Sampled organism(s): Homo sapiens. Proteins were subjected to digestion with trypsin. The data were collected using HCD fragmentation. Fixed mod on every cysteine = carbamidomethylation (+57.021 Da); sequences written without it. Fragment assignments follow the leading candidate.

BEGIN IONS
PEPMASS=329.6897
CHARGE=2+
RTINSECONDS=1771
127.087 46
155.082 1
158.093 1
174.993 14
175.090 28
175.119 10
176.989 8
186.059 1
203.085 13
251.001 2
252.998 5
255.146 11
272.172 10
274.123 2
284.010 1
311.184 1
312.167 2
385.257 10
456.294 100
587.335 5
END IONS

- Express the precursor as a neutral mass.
  M = (m/z − 1.00728) × 2 = 657.365 Da.

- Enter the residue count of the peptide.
  A total of 6 residues.

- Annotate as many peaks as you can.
  175.119 y1 | 272.172 y2 | 385.257 y3 | 456.294 y4 | 587.335 y5 | 203.085 b2 | 274.123 b3 | 158.093 y1-NH3 | 255.146 y2-NH3 | 175.090 a2

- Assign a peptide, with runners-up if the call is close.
  AMALPR 0.99